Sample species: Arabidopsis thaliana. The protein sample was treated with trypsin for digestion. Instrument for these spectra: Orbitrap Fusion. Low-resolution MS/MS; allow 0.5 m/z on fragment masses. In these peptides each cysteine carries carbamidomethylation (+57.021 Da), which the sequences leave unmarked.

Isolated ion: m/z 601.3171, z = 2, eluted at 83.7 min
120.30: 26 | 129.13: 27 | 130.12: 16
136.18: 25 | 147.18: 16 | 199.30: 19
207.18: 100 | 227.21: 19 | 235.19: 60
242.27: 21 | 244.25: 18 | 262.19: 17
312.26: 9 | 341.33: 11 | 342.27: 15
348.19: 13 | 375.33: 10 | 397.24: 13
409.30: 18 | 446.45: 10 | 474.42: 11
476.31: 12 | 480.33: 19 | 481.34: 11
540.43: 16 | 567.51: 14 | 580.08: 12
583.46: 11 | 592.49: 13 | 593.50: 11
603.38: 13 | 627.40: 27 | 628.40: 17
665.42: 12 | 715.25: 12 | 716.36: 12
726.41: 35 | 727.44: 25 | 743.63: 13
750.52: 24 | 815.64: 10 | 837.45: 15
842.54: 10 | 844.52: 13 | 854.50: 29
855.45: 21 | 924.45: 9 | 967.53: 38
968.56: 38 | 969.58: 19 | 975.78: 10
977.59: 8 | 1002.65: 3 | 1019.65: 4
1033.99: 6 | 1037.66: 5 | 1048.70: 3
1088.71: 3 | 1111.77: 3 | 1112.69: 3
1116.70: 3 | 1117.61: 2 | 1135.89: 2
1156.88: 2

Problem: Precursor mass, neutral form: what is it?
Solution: A neutral mass of 1200.620 Da follows from (m/z − 1.00728) × 2.

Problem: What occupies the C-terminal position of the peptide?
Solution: Lysine, written K.

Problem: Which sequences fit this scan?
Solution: SFLQVFAFDK
Match confidence: secure, 99%

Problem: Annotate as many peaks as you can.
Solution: 129.13 [y1-H2O] | 147.18 [y1] | 207.18 [a2] | 235.19 [b2] | 262.19 [y2] | 348.19 [b3] | 409.30 [y3] | 476.31 [b4] | 480.33 [y4] | 592.49 [precursor-H2O 2+] | 627.40 [y5] | 726.41 [y6] | 837.45 [y7-NH3] | 854.50 [y7] | 967.53 [y8] | 1037.66 [b9-H2O]

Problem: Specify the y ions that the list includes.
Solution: y1, y2, y3, y4, y5, y6, y7 and y8.

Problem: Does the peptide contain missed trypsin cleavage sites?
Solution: Zero missed sites.

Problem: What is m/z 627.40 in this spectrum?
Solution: m/z 627.40 corresponds to y5, i.e. the last 5 residues (FAFDK), charge 1+.